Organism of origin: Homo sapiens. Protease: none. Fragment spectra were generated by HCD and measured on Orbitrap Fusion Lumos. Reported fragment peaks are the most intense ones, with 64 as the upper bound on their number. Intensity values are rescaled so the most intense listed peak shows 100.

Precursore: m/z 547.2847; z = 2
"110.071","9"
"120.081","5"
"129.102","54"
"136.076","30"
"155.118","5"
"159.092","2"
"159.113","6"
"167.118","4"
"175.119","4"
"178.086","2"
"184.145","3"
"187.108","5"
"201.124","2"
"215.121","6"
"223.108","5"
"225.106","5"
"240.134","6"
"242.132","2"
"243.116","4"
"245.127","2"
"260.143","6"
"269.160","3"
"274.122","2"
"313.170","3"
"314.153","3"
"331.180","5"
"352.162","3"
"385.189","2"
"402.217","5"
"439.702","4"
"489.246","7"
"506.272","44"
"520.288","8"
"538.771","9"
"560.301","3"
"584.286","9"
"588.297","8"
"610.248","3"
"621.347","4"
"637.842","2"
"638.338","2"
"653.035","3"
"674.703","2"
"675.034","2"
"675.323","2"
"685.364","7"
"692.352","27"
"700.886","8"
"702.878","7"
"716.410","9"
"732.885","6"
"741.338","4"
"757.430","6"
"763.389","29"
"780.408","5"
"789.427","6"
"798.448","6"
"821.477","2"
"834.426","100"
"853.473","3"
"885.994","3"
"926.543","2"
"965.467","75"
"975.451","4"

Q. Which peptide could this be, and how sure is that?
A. KMAAWPFSR, 0.99

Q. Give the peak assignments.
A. 175.12 (y1) | 506.27 (y4) | 692.35 (y5) | 763.39 (y6) | 834.43 (y7) | 965.47 (y8) | 260.14 (b2) | 331.18 (b3) | 402.22 (b4) | 588.30 (b5) | 245.13 (y2-NH3) | 489.25 (y4-NH3) | 675.32 (y5-NH3) | 242.13 (b2-H2O) | 243.12 (b2-NH3) | 313.17 (b3-H2O) | 314.15 (b3-NH3) | 385.19 (b4-NH3) | 560.30 (a5) | 538.77 (prec-NH3²⁺) | 274.12 (internal MAA) | 120.08 (immonium F) | 159.09 (immonium W)

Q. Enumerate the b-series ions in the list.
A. b2, b3, b4 and b5.